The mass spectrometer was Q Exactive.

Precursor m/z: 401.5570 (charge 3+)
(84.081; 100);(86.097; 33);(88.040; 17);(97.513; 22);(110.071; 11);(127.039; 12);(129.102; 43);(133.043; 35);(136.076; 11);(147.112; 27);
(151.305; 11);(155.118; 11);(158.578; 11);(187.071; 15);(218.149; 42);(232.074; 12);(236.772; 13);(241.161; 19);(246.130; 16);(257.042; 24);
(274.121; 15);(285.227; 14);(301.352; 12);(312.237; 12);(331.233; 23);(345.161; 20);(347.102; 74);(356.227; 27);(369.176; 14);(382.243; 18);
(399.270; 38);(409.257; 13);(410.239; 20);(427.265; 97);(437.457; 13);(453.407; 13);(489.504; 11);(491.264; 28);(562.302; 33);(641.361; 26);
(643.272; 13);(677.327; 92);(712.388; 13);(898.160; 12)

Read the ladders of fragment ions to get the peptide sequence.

The precursor's neutral mass is 1201.649 Da, given m/z 401.5570 and charge 3+.

y series | from C-terminus | start H2O + H+ (19.018):
y1 147.112: +128.094 = K
y2 218.149: +71.037 = A
y3 331.233: +113.084 = L/I
y4 491.264: +160.031 = C(+57.02)
y5 562.302: +71.038 = A
y6 677.327: +115.025 = D
Difference between MH+ and the last y ion: 525.33 = unidentified residues

Take a proton (1.007) as the start and read the b series from the N-terminus:
b? 356.227: +355.220 = unidentified residues
b? 427.265: +71.038 = A
b? 641.361: +214.096 = possibly D + V
b? 712.388: +71.027 = A

The complement of y 677.327 lies 99.07 from b 427.265: V

These steps get as far as [355.220]AVDAC[Carbamidomethyl]LAK, leaving the gaps open. Read L as L or I.

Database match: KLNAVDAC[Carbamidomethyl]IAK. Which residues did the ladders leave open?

Gap 355.220 -> KLN (355.222)
Total: 1201.649 Da calculated, 1201.649 Da from the precursor.

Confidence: high, 99%
Marked peaks:
84.08,K-NH3 immonium
427.27,b(4)
677.33,y(6)
347.10,internal-DAC[Carbamidomethyl]
129.10,y(1)-H2O
218.15,y(2)
399.27,a(4)
133.04,C(cam) immonium
86.10,L/I immonium
562.30,y(5)
491.26,y(4)
147.11,y(1)
356.23,b(3)
641.36,b(6)
331.23,y(3)
345.16,internal-AC[Carbamidomethyl]I
410.24,b(4)-NH3
88.04,D immonium
246.13,y(4)++
187.07,internal-DA
274.12,internal-C[Carbamidomethyl]I
409.26,b(4)-H2O
712.39,b(7)
232.07,internal-AC[Carbamidomethyl]